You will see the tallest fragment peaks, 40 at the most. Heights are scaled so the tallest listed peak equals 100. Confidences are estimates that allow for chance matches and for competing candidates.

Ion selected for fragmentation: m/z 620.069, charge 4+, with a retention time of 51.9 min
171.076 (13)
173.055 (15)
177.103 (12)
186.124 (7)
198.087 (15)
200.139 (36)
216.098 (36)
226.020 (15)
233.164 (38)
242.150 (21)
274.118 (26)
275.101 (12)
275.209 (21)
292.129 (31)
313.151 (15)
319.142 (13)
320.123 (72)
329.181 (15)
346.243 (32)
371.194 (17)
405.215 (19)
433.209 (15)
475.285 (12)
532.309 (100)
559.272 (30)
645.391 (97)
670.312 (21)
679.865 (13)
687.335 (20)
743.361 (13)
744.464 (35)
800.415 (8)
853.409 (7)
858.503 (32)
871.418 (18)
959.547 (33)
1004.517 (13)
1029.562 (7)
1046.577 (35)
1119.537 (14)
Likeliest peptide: N(+0.98)GFIQSLKDDPSQSTNVLGEAKK
P(correct): 98%
Other possibilities: none in contention
Share of listed intensity explained: 76%
Taxon: Staphylococcus aureus
Observed mass: 2476.247 Da
Explained peaks:
275.209	y2+
346.243	y3+
475.285	y4+
532.309	y5+
645.391	y6+
744.464	y7+
858.503	y8+
959.547	y9+
1046.577	y10+
679.865	y13++
173.055	b2+
320.123	b3+
433.209	b4+
1004.517	b9+
1119.537	b10+
1029.562	y10-NH3+
743.361	b7-H2O+
292.129	a3+
405.215	a4+
198.087	internal QS-H2O
200.139	internal AK
216.098	internal QS
242.150	internal IQ
313.151	internal PSQ
329.181	internal IQS
371.194	internal LGEA

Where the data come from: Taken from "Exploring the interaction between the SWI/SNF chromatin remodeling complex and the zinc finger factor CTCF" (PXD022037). The biological source of the sample is Homo sapiens. The sample: strain: WiT49; material: cell lysate immunoprecipitate; genotype: CTCF overexpression; treatment: anti-CTCF immunoprecipitation; lysate pretreatment: Benzonase. Proteins were digested with trypsin. Acquisition: HCD on Q Exactive HF.